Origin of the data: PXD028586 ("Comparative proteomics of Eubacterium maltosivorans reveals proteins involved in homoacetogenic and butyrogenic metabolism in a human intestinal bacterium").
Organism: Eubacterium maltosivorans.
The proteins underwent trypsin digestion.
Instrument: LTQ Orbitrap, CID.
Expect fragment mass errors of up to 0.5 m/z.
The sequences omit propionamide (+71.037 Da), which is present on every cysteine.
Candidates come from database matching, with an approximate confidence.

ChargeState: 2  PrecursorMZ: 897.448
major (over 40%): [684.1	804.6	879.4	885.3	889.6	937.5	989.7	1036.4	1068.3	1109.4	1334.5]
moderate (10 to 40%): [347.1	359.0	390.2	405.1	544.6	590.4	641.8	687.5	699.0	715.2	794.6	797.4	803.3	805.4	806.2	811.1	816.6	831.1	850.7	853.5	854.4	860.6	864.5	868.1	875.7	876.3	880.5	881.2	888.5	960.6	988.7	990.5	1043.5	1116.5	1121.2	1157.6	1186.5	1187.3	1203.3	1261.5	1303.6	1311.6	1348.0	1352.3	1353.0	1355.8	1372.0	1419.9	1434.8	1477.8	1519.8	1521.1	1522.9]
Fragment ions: 860.6 [y7]; 988.7 [y8 +K]; 1116.5 [y9 +Q]; 1334.5 [y11 +FA]; 806.2 [b7]; 1519.8 [b13]; 590.4 [b5-17]; 888.5 [prec-18^2+]
Interpretation: NDTEFAQKIEETLQK 90%
Formula: C77H124N20O29; Calculated monoisotopic mass: 1792.8843 Da; Backbone bonds with an ion: 5 of 14; Protein's organism: Eubacterium maltosivorans; Precursor neutral mass: 1792.881 Da; Residues the ladder does not order: N1-E4, F5-A6, I9-L13, Q14-K15